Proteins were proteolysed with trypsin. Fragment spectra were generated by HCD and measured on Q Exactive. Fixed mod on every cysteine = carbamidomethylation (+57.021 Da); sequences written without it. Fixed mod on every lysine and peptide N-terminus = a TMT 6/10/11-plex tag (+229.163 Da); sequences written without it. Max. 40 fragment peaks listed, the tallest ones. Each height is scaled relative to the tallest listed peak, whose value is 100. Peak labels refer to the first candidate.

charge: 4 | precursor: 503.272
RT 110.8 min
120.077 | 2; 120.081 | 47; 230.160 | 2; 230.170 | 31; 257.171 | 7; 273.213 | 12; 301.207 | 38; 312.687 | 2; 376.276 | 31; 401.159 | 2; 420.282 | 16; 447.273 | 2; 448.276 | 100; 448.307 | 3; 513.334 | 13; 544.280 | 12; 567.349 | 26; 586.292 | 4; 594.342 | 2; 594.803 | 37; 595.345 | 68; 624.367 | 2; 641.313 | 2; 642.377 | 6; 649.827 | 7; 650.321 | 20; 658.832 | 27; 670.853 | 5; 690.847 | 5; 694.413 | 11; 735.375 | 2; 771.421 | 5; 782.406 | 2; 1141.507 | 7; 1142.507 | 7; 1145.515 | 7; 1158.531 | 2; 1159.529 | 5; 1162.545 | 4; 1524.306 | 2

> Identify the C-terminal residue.
The residue is lysine (K).

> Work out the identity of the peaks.
376.276,y1 +K
513.334,y2 +H
257.171,y2++
642.377,y3 +E
771.421,y4 +E
544.280,y6++ +CR
594.803,y7++ +T
658.832,y8++ +Q
301.207,b1 +A
448.276,b2 +F
595.345,b3 +F
694.413,b4 +V
624.367,y3-H2O
312.687,y3-H2O++
586.292,y7-NH3++
649.827,y8-H2O++
650.321,y8-NH3++
273.213,a1
420.282,a2
567.349,a3
120.081,Imm-F
230.170,cleaved tag

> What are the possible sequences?
AFFVQTCREEHK (99%)

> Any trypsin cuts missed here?
Yes, 1: after R8.